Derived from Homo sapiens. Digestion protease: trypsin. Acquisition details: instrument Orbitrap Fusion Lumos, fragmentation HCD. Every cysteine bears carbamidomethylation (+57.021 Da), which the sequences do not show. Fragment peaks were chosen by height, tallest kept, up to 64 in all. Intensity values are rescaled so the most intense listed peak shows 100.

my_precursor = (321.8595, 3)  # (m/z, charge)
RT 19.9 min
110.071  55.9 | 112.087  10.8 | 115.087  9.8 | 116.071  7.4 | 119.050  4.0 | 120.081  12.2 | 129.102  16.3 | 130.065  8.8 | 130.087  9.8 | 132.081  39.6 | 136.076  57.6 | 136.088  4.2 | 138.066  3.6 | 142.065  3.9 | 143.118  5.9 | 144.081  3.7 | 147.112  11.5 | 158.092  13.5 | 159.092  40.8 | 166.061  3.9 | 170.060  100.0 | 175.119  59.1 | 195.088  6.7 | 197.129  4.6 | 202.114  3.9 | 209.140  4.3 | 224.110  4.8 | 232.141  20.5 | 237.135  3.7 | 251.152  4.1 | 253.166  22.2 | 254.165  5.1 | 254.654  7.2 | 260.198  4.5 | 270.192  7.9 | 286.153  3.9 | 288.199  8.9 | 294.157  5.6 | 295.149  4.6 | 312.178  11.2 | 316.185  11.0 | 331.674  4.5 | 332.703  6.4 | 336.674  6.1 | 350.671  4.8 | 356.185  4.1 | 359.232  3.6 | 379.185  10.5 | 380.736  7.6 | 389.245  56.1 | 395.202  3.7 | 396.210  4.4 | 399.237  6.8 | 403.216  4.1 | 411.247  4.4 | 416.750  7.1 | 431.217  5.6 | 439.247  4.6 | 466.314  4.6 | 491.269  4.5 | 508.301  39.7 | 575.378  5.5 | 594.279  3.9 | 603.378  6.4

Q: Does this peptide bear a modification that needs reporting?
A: No modification to report.

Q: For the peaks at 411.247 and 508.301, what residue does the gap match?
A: The two peaks differ by 97.054; this matches proline (P), residue mass 97.053.

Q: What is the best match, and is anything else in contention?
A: WLRPVHR, 99%

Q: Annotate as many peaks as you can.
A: 110.071: imm. H, 112.087: imm. R-NH3, 158.092: y1-NH3, 159.092: imm. W, 175.119: y1, 254.654: y4++, 295.149: y2-NH3, 312.178: y2, 316.185: p-NH3+++, 332.703: y5++, 380.736: y6-NH3++, 389.245: y6++, 411.247: y3, 439.247: b3-NH3, 466.314: internal-LRPV, 491.269: y4-NH3, 508.301: y4